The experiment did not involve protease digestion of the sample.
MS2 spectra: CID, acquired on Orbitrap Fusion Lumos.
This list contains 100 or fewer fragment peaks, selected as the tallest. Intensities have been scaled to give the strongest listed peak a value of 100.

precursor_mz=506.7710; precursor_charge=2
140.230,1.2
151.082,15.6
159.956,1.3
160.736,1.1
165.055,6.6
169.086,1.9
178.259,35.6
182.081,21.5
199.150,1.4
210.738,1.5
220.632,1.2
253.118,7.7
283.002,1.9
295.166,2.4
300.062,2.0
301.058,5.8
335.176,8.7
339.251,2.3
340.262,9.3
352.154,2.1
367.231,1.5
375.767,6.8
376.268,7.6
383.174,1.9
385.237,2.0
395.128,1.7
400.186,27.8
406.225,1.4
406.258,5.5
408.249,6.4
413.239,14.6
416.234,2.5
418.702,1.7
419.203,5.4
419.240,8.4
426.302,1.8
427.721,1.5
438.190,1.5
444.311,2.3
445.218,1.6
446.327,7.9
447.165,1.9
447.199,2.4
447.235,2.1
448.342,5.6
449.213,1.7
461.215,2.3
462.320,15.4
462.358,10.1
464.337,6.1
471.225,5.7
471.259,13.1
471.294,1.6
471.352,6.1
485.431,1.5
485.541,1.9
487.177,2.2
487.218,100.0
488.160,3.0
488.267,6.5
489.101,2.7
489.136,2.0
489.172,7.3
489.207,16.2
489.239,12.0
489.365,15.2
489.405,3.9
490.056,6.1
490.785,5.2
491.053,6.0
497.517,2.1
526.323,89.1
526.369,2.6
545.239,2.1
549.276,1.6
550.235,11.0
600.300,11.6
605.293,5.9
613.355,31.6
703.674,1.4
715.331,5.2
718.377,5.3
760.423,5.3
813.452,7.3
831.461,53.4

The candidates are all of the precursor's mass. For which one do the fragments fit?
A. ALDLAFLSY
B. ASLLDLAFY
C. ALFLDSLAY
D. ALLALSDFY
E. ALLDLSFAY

It is E, ALLDLSFAY.

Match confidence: very high, 99%
What each peak is: {"182.081": "y_1+", "253.118": "y_2+", "400.186": "y_3+", "487.218": "y_4+", "600.300": "y_5+", "715.331": "y_6+", "413.239": "b_4+", "526.323": "b_5+", "613.355": "b_6+", "760.423": "b_7+", "831.461": "b_8+", "813.452": "b_8-H2O+"}